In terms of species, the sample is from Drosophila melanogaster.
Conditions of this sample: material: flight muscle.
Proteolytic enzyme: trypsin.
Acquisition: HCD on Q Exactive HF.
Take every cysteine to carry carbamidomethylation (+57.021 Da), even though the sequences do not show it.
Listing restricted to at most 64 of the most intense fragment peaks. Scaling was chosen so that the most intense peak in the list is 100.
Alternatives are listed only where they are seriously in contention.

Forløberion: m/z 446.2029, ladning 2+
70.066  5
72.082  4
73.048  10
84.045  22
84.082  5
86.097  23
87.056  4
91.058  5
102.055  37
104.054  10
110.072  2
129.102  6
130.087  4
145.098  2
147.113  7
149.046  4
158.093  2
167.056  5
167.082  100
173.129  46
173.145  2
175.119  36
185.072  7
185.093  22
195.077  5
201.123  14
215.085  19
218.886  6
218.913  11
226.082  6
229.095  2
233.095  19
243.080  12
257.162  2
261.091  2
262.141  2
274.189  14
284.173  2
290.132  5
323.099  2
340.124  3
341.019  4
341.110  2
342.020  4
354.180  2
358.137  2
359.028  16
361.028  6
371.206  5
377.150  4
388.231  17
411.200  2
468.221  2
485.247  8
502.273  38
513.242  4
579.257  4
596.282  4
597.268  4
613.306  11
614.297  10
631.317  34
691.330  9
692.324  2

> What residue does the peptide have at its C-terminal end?
Arginine (R)

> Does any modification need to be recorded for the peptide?
The answer is no.

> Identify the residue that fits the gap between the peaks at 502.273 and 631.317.
Measured gap 129.044 versus residue mass 129.043: a match to glutamate (E).

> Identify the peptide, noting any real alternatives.
EMENNVR
How sure: very strong, 99%
Alternatives: -

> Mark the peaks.
72.08 immonium V
84.05 immonium E-H2O
87.06 immonium N
102.06 a1
104.05 immonium M
158.09 y1-NH3
175.12 y1
233.10 a2
243.08 b2-H2O
257.16 y2-NH3
261.09 b2
274.19 y2
340.12 internal-ENN-H2O
358.14 internal-ENN
371.21 y3-NH3
388.23 y3
485.25 y4-NH3
502.27 y4
613.31 y5-H2O
631.32 y5

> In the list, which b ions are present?
b2.

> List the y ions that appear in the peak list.
y1, y2, y3, y4 and y5.

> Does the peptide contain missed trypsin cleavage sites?
No.

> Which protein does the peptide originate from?
Probable elongation factor 1-beta (eEF1beta, O96827), residues 154 to 160.